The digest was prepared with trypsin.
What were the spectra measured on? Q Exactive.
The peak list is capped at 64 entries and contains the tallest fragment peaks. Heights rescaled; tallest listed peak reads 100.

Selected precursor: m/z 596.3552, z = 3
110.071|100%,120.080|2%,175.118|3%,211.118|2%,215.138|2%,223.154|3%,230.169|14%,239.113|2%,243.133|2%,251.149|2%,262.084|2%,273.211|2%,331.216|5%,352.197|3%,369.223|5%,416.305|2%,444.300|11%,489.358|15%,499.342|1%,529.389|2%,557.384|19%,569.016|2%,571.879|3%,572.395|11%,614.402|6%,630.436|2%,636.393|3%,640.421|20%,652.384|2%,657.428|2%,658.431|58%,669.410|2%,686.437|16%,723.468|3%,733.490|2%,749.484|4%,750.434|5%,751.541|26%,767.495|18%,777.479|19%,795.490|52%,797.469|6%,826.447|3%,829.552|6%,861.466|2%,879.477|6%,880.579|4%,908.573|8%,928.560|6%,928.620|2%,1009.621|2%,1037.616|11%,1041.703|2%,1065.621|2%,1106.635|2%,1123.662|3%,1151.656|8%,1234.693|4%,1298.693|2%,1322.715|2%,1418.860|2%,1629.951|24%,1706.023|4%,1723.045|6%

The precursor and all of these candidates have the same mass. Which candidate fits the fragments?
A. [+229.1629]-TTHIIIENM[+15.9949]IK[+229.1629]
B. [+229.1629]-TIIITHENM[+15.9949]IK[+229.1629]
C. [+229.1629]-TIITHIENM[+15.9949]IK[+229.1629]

Option C, [+229.1629]-TIITHIENM[+15.9949]IK[+229.1629].

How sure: 99%
Peak annotations: 489.358 y2; 636.393 y3; 750.434 y4; 879.477 y5; 331.216 b1; 444.300 b2; 557.384 b3; 658.431 b4; 795.490 b5; 908.573 b6; 1037.616 b7; 1151.656 b8; 1298.693 b9; 572.395 y3-CH4SO; 686.437 y4-CH4SO; 861.466 y5-H2O; 928.560 y6-CH4SO; 1065.621 y7-CH4SO; 640.421 b4-H2O; 777.479 b5-H2O; 1234.693 b9-CH4SO; 416.305 a2; 529.389 a3; 630.436 a4; 767.495 a5; 880.579 a6; 1009.621 a7; 1123.662 a8; 211.118 TH-CO internal; 215.138 IT internal; 223.154 HI-CO internal; 239.113 TH internal; 243.133 IE internal; 251.149 HI internal; 262.084 NM[+15.9949] internal; 352.197 ITH internal; 110.071 Imm-H; 230.169 tag ion